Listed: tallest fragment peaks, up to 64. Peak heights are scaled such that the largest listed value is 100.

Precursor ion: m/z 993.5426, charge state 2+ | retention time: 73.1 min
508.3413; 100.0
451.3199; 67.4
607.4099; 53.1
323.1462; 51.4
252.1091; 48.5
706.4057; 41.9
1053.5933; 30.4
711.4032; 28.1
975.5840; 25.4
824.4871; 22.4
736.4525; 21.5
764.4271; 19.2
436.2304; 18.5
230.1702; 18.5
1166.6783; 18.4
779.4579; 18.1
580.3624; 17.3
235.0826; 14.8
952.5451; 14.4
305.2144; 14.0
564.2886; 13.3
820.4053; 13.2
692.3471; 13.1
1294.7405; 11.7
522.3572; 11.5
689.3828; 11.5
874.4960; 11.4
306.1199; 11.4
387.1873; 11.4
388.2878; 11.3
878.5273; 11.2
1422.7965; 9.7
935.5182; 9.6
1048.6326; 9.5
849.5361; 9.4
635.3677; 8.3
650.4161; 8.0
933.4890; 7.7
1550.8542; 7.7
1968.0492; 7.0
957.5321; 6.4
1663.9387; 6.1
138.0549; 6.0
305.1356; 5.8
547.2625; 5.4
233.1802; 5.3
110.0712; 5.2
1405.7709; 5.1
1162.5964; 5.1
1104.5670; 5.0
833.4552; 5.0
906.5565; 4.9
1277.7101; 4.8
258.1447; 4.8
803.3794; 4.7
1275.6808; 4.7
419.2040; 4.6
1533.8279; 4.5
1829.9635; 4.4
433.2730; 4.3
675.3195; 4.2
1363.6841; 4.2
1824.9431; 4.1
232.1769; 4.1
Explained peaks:
mz,ion
451.3199,y1
580.3624,y2
711.4032,y3
824.4871,y4
952.5451,y5
1053.5933,y6
1166.6783,y7
1294.7405,y8
1422.7965,y9
1550.8542,y10
1663.9387,y11
252.1091,b2
323.1462,b3
436.2304,b4
564.2886,b5
692.3471,b6
820.4053,b7
933.4890,b8
1162.5964,b10
1275.6808,b11
935.5182,y5-17
1277.7101,y8-17
1405.7709,y9-17
1533.8279,y10-17
235.0826,b2-17
305.1356,b3-18
306.1199,b3-17
419.2040,b4-17
547.2625,b5-17
675.3195,b6-17
803.3794,b7-17
110.0712,imm(H)
305.2144,cleaved tag
Top hit: NHALQQQLTQLMEK[+304.2071] (confidence 0.99)
Formula: C79[13C]7H145N23[15N]2O26S; Mass error: +0.9 ppm; Matched intensity: 52%; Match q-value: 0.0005; Protein: Early endosome antigen 1 (Eea1, A0A8I6AIN6); Taxon: Rattus norvegicus; Order taken from the database: N1-H2

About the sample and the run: The sample derives from Rattus norvegicus. The proteins were cleaved with trypsin. MS/MS acquired on Q Exactive HF.